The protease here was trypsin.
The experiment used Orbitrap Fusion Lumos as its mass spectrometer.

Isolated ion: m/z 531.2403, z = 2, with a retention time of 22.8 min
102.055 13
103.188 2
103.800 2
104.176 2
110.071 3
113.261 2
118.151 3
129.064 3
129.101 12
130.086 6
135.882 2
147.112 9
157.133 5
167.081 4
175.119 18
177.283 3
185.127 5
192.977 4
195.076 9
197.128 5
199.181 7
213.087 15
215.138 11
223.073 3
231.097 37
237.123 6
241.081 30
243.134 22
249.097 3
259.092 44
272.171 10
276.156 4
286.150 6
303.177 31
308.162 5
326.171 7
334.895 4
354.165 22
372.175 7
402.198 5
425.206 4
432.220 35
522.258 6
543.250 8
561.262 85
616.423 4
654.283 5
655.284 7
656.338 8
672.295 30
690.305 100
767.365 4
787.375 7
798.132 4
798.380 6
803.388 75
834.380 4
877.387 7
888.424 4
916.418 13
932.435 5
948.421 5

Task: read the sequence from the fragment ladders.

The precursor m/z of 531.2403 at charge 2+ translates to a neutral mass of 1060.466 Da.

The y-ion series, read from the C-terminus, with a start of 19.018 (water plus a proton):
y1 175.119: +156.101 = R
y2 303.177: +128.058 = Q
y3 432.220: +129.043 = E
y4 561.262: +129.042 = E
y5 690.305: +129.043 = E
y6 803.388: +113.083 = L/I
y7 932.435: +129.047 = E
Step from the final y ion to the whole peptide (MH+): 129.04 = E

b series | from N-terminus | start H+ (1.007):
b2 259.092: +258.085 = maybe E + E
b3 372.175: +113.083 = L/I

The peptide assignment is EELEEEQR, for which the calculated mass is 1060.467 Da. The ladders do not distinguish L from I.

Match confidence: secure
Fragment annotation: y1 175.119, y2 303.177, y3 432.220, y4 561.262, y5 690.305, y6 803.388, y6(2+) 402.198, y7 932.435, b2 259.092, b3 372.175, y2-NH3 286.150, y4-H2O 543.250, y5-H2O 672.295, b2-H2O 241.081, b3-H2O 354.165, a1 102.055, a2 231.097, int EL-CO 215.138, int EL 243.134